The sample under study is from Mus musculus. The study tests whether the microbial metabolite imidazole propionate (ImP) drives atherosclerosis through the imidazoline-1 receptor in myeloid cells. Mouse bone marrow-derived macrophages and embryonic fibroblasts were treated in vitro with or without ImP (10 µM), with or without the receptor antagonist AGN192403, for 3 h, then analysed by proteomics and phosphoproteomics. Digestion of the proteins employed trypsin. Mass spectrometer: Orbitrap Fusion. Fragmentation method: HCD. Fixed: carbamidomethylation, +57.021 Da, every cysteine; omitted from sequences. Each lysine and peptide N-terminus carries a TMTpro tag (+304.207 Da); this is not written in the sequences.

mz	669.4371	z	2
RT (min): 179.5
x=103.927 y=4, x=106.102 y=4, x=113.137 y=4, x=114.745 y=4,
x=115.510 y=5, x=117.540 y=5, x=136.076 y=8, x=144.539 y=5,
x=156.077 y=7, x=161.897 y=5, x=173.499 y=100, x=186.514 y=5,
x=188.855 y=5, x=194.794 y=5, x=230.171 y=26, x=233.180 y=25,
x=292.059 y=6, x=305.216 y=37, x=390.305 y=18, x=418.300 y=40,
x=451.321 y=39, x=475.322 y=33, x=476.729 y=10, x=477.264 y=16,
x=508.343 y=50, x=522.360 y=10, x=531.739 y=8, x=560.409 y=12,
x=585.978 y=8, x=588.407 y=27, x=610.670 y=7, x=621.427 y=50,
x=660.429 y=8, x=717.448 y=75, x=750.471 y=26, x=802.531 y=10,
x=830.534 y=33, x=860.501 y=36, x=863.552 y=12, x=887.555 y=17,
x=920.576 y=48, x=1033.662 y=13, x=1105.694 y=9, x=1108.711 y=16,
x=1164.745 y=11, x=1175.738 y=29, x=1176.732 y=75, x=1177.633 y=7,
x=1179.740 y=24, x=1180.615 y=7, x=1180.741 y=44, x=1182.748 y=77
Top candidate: LGLELGK (95%)
PTMs: only the fixed ones; Formula: C49[13C]14H110N10[15N]4O16; Error: +1.6 ppm; Matched intensity: 45%; Measured neutral mass: 1336.860 Da; Stretches of unproven order: none
What each peak is:
| m/z | ion |
|---|---|
| 305.216 | cleaved tag |
| 390.305 | a(1) |
| 418.300 | b(1) |
| 451.321 | y(1) |
| 475.322 | b(2) |
| 508.343 | y(2) |
| 560.409 | a(3) |
| 588.407 | b(3) |
| 621.427 | y(3) |
| 660.429 | precursor-H2O++ |
| 717.448 | b(4) |
| 750.471 | y(4) |
| 830.534 | b(5) |
| 863.552 | y(5) |
| 887.555 | b(6) |
| 920.576 | y(6) |